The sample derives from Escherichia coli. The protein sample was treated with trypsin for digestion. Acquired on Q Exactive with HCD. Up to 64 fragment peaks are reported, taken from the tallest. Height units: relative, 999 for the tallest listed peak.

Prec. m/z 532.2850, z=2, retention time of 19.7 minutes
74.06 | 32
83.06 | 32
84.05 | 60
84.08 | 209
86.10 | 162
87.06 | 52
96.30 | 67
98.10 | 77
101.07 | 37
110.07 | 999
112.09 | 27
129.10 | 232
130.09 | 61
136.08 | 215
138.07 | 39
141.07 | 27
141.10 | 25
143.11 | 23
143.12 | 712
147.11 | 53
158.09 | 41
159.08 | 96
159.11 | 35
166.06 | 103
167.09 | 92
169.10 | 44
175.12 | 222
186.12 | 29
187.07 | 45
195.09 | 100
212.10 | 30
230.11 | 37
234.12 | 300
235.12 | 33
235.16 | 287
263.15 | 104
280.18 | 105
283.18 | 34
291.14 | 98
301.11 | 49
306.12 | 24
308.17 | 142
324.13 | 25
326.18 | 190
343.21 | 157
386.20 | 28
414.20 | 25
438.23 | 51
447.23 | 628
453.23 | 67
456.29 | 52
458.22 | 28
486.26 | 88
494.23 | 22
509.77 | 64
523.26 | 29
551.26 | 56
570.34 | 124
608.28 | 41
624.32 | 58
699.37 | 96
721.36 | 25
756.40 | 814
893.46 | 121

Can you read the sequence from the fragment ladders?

The precursor's neutral mass is 1062.555 Da, given m/z 532.2850 and charge 2+.

y series, reading in from the C-terminus, initial value water plus a proton (19.018):
y1 175.12: +156.10 = R
y3 343.21: +168.09 = a gap that could be A + P
y4 456.29: +113.08 = L/I
y5 570.34: +114.05 = N
y6 699.37: +129.03 = E
y7 756.40: +57.03 = G
y8 893.46: +137.06 = H
Spacing between the final y ion and MH+: 170.10 = L/I with the terminal +57.02

From a start of one proton (1.007), the b ions read from the N-terminal end:
b 308.17: +307.16 = an unread stretch
b 494.23: +186.06 = a gap that could be W, or A + D, or E + G
b 608.28: +114.05 = N
b 721.36: +113.08 = L/I
End of the b ladder to MH+ - H2O: 324.19 = an unread stretch

From these steps alone: (cam)-LHGENL[168.09]R. Mass does not tell L from I, so L stands for either.

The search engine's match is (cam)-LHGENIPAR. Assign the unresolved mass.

PA accounts for the 168.09 gap (calc. 168.090).
The whole peptide comes to 1062.557 Da, against 1062.555 measured.

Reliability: 0.85
Assigned peaks: 84.05 [immonium E-H2O], 86.10 [immonium L/I], 87.06 [immonium N], 110.07 [immonium H], 112.09 [immonium R-NH3], 141.10 [internal PA-CO], 143.12 [a1], 158.09 [y1-NH3], 159.08 [internal GE-CO], 167.09 [internal HG-CO], 169.10 [internal PA], 175.12 [y1], 187.07 [internal GE], 195.09 [internal HG], 280.18 [a2], 301.11 [internal GEN], 306.12 [internal HGE-H2O], 308.17 [b2], 324.13 [internal HGE], 326.18 [y3-NH3], 343.21 [y3], 414.20 [internal GENI], 438.23 [y8-H2O 2+], 447.23 [y8 2+], 456.29 [y4], 494.23 [b4], 570.34 [y5], 608.28 [b5], 699.37 [y6], 721.36 [b6], 756.40 [y7], 893.46 [y8]